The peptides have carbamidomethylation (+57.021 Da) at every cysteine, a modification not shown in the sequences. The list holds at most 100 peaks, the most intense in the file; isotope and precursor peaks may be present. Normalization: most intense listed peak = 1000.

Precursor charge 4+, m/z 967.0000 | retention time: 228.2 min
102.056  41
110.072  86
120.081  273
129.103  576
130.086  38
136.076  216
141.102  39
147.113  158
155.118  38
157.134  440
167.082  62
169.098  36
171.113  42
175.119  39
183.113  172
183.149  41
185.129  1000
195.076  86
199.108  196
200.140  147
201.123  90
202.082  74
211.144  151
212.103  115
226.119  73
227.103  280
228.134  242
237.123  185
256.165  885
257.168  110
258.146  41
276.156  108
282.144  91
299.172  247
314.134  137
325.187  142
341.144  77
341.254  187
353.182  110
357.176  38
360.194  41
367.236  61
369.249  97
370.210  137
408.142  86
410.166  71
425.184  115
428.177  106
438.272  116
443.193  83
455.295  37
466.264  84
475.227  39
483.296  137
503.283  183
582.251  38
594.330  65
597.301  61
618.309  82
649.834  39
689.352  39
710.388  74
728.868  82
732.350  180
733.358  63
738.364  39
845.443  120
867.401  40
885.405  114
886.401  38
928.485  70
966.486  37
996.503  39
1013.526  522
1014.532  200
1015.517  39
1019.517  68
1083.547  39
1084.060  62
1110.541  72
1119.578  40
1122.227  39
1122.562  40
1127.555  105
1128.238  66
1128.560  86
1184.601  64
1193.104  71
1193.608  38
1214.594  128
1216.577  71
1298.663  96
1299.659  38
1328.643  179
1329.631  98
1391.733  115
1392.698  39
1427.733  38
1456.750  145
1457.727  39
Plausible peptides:
* LAALNPESNTAGLDIFAKFSAYIKNSNPALNDNLEK selected as M+1, 0.70
* LAALNPESN[Deamidated]TAGLDIFAKFSAYIKNSNPALNDNLEK, 0.15
From protein: Chloride intracellular channel protein 1 (CLIC1, O00299)
Organism: Homo sapiens
Measured neutral mass: 3863.971 Da (M+1 peak)
Annotation, taking the likeliest candidate: immonium E = 102.056, immonium F = 120.081, y1-H2O = 129.103, y1-NH3 = 130.086, immonium Y = 136.076, int PA-CO = 141.102, y1 = 147.113, a2 = 157.134, int PA = 169.098, int GL = 171.113, b2 = 185.129, int PE-CO = 199.108, int AK = 200.140, int SN = 202.082, int NP = 212.103, int PE = 227.103, int LN = 228.134, b3 = 256.165, b3 isotope = 257.168, y2-H2O = 258.146, y2 = 276.156, int ALN = 299.172, int PES = 314.134, int LNP = 325.187, int NPE = 341.144, a4 = 341.254, int NLE = 357.176, b4 = 369.249, int AALN = 370.210, int NPES = 428.177, a5 = 455.295, b5-NH3 = 466.264, b5 = 483.296, y4 = 503.283, y5 = 618.309, y13++ = 728.868, y6 = 732.350, y6 isotope = 733.358, y7 = 845.443, y9-NH3 = 996.503, y9 = 1013.526, y9 isotope = 1014.532, y18++ = 1019.517, y19++ = 1083.547, y10-NH3 = 1110.541, y10 = 1127.555, y10 isotope = 1128.560, y11 = 1214.594, y12 = 1328.643, y25++ = 1391.733, y13 = 1456.750

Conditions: Organism(s): Homo sapiens. Experimental condition: material: peripheral blood mononuclear cells; treatment: untreated control; extract: cytoplasmic proteins; method: LC-MS/MS, Q Exactive. The digest was prepared with trypsin. Fragmentation technique: HCD.